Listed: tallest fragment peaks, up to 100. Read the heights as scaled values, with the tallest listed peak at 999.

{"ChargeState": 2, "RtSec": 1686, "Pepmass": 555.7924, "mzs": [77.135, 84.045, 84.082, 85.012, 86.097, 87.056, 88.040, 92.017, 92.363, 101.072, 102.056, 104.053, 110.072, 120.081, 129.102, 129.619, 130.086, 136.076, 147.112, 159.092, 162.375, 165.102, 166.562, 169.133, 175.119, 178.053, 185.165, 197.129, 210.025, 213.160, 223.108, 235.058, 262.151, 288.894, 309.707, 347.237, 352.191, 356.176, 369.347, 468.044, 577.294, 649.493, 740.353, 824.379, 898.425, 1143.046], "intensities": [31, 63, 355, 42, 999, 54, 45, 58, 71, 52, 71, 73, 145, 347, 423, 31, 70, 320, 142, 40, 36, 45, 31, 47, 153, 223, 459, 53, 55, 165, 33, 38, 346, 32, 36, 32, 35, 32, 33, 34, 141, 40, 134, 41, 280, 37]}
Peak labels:
immonium L/I: 86.097
immonium D: 88.040
immonium Y: 136.076
y1: 175.119
a2: 185.165
b2: 213.160
y2: 262.151
y5: 577.294
y6: 740.353
y8: 898.425
Peptide: LVSAYSLDSR
Certainty: high
Modified residues: none | Chemical formula: C48H79N13O17 | Calculated mass: 1109.5717 Da | Cleavages seen: 5 of 9 | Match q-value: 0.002 | Precursor neutral mass: 1109.570 Da | Residues the ladder does not order: L1-V2, S3-A4, S6-D8

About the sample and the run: The sample originates from Salmo salar. Proteins were proteolysed with trypsin. Acquired on Q Exactive with HCD.